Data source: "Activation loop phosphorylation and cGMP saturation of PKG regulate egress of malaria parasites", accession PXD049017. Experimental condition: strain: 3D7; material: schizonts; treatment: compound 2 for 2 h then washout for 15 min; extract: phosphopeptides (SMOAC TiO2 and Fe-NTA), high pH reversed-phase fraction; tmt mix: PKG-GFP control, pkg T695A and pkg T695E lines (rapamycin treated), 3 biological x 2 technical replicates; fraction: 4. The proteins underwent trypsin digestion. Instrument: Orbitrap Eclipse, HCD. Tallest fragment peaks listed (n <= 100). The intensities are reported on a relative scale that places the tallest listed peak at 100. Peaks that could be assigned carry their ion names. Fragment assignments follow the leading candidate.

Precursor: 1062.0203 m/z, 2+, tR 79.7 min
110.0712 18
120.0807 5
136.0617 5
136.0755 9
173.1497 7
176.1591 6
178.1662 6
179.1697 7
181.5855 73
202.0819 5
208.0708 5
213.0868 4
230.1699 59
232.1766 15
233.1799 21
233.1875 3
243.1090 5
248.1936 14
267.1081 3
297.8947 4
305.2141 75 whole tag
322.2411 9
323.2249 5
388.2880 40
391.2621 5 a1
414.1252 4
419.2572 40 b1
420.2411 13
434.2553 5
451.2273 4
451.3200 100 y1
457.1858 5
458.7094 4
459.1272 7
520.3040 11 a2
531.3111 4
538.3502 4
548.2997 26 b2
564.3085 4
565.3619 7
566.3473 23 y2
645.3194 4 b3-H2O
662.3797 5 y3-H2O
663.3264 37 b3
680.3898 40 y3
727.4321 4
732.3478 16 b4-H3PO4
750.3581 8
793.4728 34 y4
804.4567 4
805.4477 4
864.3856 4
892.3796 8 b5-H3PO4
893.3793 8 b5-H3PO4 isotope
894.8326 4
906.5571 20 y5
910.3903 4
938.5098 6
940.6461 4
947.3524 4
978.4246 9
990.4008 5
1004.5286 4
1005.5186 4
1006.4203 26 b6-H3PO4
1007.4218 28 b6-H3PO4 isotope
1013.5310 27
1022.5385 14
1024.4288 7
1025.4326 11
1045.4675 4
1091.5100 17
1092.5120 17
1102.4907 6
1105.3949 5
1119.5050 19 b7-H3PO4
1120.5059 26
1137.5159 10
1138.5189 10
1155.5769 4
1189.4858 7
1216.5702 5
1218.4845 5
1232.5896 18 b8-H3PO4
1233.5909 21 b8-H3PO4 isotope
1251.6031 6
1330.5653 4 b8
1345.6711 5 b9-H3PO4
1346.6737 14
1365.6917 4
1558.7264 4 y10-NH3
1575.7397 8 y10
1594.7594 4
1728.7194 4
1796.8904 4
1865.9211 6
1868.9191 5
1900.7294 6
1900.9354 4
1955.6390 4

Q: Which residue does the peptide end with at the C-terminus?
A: The residue is lysine (K).

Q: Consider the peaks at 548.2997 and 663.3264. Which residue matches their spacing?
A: Taking the difference yields 115.0267, in agreement with aspartate (D), residue mass 115.0269.

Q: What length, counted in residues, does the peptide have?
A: Peptide length = 12 residues.

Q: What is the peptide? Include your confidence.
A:
1. [TMTpro]-NEDS[Phospho]C[Carbamidomethyl]NIIINDK[TMTpro] (99%)

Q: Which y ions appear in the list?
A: y1, y2, y3, y4, y5 and y10.

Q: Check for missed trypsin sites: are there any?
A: Count: 0.

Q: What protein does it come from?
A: RanBD1 domain-containing protein (PF3D7_0404300, Q8I1Y6), residues 73 to 84.